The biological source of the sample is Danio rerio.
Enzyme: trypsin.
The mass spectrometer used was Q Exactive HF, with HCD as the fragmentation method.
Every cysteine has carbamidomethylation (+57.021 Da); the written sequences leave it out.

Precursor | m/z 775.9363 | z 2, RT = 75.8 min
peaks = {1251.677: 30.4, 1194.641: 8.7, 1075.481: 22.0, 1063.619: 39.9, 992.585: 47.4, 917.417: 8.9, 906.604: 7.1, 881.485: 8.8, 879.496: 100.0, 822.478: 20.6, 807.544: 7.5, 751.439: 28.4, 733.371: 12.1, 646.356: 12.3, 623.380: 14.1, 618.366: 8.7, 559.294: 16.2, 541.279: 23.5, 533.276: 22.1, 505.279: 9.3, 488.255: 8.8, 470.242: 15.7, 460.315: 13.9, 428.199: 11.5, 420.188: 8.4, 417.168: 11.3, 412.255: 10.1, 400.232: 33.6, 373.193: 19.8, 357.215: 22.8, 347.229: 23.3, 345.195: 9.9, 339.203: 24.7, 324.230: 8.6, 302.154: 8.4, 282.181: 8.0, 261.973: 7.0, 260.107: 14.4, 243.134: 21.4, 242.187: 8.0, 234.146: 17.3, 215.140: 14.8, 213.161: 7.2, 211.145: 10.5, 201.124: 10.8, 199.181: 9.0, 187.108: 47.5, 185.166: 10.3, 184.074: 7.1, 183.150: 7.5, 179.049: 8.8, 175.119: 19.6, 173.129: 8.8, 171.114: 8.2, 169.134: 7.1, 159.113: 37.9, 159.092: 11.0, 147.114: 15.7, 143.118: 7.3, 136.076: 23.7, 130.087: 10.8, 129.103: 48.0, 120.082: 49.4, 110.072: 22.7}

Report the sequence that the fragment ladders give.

The 2+ precursor at m/z 775.9363 corresponds to a neutral mass of 1549.858 Da.

We read the y series from the C-terminus, starting from water plus a proton (19.018):
y1 147.114: +128.096 = K
y2 234.146: +87.032 = S
y3 347.229: +113.083 = L/I
y4 460.315: +113.086 = L/I
y5 623.380: +163.065 = Y
y? 751.439: +128.059 = maybe Q, or A + G; order not shown
y? 822.478: +71.039 = A
y? 879.496: +57.018 = G
y? 992.585: +113.089 = L/I
y? 1063.619: +71.034 = A
y? 1251.677: +188.058 = maybe G + M; order not shown
From the final y ion to the full peptide (MH+): 299.19 = a stretch that the mass alone does not identify

The b-ion series, read from the N-terminus, with a start of 1.007 (one proton):
b2 187.108: +186.101 = maybe S + V; order not shown
b4 357.215: +170.107 = maybe A + V, or G + L/I; order not shown
b5 488.255: +131.040 = M
b6 559.294: +71.039 = A

From b 187.108, y 1251.677 and the neutral mass: 113.09 = L/I
From b 357.215, y 1251.677 and the neutral mass: 57.02 = G

These singly charged ions give only part of the sequence: [gap 186.101]LGMALGA[gap 128.059]YLLSK. Read L as L or I.

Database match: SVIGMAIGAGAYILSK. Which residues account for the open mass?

SV weighs 186.100, for the gap of 186.101.
GA weighs 128.059, for the gap of 128.059.
Its calculated mass is 1549.854 Da, and the precursor gives 1549.858.

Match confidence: very high
Assignments:
147.114,y1
234.146,y2
347.229,y3
460.315,y4
623.380,y5
751.439,y7
822.478,y8
879.496,y9
992.585,y10
1063.619,y11
1251.677,y13
187.108,b2
357.215,b4
488.255,b5
559.294,b6
129.103,y1-H2O
130.087,y1-NH3
282.181,b3-H2O
339.203,b4-H2O
470.242,b5-H2O
541.279,b6-H2O
159.113,a2
143.118,int(IG-CO)
171.114,int(IG)
173.129,int(LS-CO)
185.166,int(VI-CO)
201.124,int(LS)
213.161,int(VI)
260.107,int(GMA)
302.154,int(IGM)
373.193,int(IGMA)
136.076,imm Y